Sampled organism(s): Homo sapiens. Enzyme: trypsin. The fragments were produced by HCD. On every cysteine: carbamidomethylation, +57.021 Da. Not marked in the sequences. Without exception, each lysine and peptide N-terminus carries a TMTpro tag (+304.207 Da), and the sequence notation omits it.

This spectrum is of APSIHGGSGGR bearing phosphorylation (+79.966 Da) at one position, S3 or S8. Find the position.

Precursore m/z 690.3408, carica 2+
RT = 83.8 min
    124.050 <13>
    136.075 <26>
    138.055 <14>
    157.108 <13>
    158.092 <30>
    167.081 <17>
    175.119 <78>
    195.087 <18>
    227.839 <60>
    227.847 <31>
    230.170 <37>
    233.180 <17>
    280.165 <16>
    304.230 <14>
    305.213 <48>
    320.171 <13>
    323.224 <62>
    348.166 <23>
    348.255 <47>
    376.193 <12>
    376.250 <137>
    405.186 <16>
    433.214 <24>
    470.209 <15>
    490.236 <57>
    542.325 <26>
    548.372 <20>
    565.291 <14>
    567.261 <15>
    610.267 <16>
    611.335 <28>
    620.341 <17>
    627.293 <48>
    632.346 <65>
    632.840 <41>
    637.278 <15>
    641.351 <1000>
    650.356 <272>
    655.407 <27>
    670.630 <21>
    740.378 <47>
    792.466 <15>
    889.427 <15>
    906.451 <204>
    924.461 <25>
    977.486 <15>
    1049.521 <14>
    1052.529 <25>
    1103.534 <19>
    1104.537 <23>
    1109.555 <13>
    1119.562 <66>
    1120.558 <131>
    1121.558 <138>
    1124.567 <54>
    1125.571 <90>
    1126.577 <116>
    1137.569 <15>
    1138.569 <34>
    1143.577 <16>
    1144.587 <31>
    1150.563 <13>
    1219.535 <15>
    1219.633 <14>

It is S3, and not S8, that fits y6 at 490.236, y7 at 627.293 and y8 at 740.378. The location is S3: APS[+79.9663]IHGGSGGR.

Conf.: 99%
Identified fragments:
157.108	y1-H2O
158.092	y1-NH3
175.119	y1
195.087	HG internal
305.213	intact tag
348.255	a1
376.193	y4
376.250	b1
433.214	y5
490.236	y6
542.325	b3-H3PO4
610.267	y7-NH3
627.293	y7
641.351	p-H3PO4^2
655.407	b4-H3PO4
740.378	y8
792.466	b5-H3PO4
906.451	y10-H3PO4